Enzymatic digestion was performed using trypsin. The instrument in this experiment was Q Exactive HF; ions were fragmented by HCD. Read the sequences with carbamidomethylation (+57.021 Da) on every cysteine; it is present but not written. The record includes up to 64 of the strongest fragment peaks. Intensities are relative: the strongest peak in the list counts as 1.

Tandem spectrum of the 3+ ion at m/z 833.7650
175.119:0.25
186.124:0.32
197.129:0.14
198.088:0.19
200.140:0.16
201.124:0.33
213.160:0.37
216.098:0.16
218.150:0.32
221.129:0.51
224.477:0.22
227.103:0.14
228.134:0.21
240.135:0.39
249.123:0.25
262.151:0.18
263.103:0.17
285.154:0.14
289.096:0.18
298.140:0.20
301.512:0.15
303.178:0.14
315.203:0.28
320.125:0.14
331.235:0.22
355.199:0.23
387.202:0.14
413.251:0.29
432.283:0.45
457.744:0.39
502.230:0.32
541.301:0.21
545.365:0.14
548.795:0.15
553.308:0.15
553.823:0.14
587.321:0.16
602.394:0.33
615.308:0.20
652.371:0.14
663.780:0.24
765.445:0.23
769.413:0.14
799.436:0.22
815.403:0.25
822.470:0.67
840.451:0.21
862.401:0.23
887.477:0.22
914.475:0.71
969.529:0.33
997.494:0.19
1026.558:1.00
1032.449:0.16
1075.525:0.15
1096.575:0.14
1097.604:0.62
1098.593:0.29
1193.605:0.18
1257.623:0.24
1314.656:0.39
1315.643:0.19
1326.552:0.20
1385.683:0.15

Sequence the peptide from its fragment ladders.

The 3+ precursor ion, m/z 833.7650, has neutral mass 2498.273 Da.

With water plus a proton (19.018) as the starting point, the y ladder from the C-terminus reads:
y2 218.150: +199.132 = a gap, perhaps A + K
y3 331.235: +113.085 = L/I
y4 432.283: +101.048 = T
y5 545.365: +113.082 = L/I
y6 602.394: +57.029 = G
y7 765.445: +163.051 = Y
y8 822.470: +57.025 = G
y9 969.529: +147.059 = F
y10 1026.558: +57.029 = G
y11 1097.604: +71.046 = A
y12 1257.623: +160.019 = C(+57.02)
y13 1314.656: +57.033 = G
y14 1385.683: +71.027 = A
From the final y ion to the full peptide (MH+): 1113.60 = unidentified residues

b ions in order from the N-terminus, measured from a proton (1.007):
b? 228.134: +227.127 = a gap, perhaps A + R, or L/I + N, or Q + V
b? 285.154: +57.020 = G
b? 413.251: +128.097 = K
b? 652.371: +239.120 = unidentified residues
b? 799.436: +147.065 = F
b? 914.475: +115.039 = D

Across the two ladders, b 914.475 to the complement of y 1385.683: 200.13 = a gap, perhaps L/I + S, or T + V

Combined: [227.127 Da]GK[239.120 Da]FD[200.13 Da]AGCAGFGYGLTL[199.132 Da]. These steps give only the mass of each gap. L stands for leucine or isoleucine, which have the same mass.

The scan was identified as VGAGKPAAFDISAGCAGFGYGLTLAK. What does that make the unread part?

227.127 Da is VGA, whose residues add up to 227.127.
239.120 Da is PAA, whose residues add up to 239.127.
200.13 Da is IS, whose residues add up to 200.116.
199.132 Da is AK, whose residues add up to 199.132.
The peptide's calculated mass is 2498.263 Da.

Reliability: confident
Annotation: y10 1026.558, b10 914.475, y8 822.470, y11 1097.604, y4 432.283, PAA internal 240.135, y13 1314.656, b10^2+ 457.744, y9 969.529, y2-17 201.124, y6 602.394, PAAFD internal 502.230, y2 218.150, GK internal 186.124, b5 413.251, y12 1257.623, y7 765.445, y3 331.235, b9 799.436, b3 228.134, SAG-18 internal 198.088, AGC internal 289.096, FD internal 263.103, SAG internal 216.098, a3 200.140, y14 1385.683, b12-18^2+ 548.795, b4 285.154, PAAF internal 387.202, b8 652.371, b12-18 1096.575, y5 545.365